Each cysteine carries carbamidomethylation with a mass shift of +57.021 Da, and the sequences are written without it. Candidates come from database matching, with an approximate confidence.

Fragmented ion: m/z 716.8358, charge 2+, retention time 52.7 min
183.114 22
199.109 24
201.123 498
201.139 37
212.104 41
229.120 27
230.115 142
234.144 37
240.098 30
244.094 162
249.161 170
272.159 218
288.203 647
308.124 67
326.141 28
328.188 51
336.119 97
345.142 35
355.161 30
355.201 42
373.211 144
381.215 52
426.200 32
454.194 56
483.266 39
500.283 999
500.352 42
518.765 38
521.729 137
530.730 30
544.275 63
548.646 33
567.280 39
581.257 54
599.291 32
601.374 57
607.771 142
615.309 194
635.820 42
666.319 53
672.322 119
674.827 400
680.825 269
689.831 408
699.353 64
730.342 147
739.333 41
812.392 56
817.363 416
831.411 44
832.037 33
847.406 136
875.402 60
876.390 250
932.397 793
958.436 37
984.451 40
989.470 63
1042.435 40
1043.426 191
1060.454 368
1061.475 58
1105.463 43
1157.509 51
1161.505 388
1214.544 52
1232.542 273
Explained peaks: 288.20: y2 +LR | 500.28: y4 +PD | 615.31: y5 +N[+0.9840] | 730.34: y6 +D | 817.36: y7 +S | 932.40: y8 +D | 1060.45: y9 +Q | 530.73: y9^2 | 1161.51: y10 +T | 581.26: y10^2 | 1232.54: y11 +A | 201.12: b2 +SL | 272.16: b3 +A | 373.21: b4 +T | 1042.44: y9-H2O | 1043.43: y9-NH3 | 521.73: y9-H2O^2 | 1214.54: y11-H2O | 607.77: y11-H2O^2 | 183.11: b2-H2O | 355.20: b4-H2O | 212.10: int TQ-H2O | 229.12: int DL | 230.12: int TQ | 244.09: int QD | 345.14: int TQD
Top hit: SLATQDSDN[+0.9840]PDLR, probability 99%
Modified residues: deamidation on N9
Formula: C57H93N17O26
Calculated monoisotopic mass: 1431.6478 Da
Precursor error: +6.5 ppm
Intensity explained: 65%
Order taken from the database: S1-L2, P10-D11, L12-R13

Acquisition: Species of origin: Homo sapiens. The sample: run type: fraction series; material: cell lysate tryptic digest; method: 2D SCX-RP UHPLC-MS/MS, long gradients; fraction: SCX 10 mM salt step. Fragmentation = HCD.